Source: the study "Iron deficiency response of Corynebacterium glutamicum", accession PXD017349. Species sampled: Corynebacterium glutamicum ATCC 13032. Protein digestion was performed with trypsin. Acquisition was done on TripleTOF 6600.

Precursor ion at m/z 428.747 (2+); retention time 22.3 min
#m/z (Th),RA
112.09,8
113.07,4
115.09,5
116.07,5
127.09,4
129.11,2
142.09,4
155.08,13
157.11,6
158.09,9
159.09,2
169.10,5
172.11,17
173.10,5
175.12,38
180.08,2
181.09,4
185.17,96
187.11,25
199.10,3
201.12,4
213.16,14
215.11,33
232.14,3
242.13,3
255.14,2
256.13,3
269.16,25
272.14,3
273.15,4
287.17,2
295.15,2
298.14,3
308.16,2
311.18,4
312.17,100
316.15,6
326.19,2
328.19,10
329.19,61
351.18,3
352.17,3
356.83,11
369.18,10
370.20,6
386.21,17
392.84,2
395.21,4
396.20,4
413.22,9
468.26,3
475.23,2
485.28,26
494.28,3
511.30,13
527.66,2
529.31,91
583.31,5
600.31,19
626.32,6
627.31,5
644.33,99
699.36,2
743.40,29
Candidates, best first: {"IVDVTPGR": "99%"}
PTMs: none | Calculated mass: 855.4814 Da | Intensity explained: 68% | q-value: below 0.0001 | Species: Corynebacterium glutamicum | Measured neutral mass: 855.479 Da | Residues whose order the peaks leave open: V4-T5
Assignments:
imm R-NH3 112.09
int. PG 155.08
y(1)-H2O 157.11
y(1)-NH3 158.09
y(1) 175.12
a(2) 185.17
int. VT 201.12
b(2) 213.16
y(2) 232.14
int. DVT-H2O 298.14
y(3)-H2O 311.18
y(3)-NH3 312.17
int. DVT 316.15
b(3) 328.19
y(3) 329.19
y(4)-NH3 413.22
y(5)-H2O 511.30
y(5) 529.31
y(6)-H2O 626.32
y(6)-NH3 627.31
y(6) 644.33
y(7) 743.40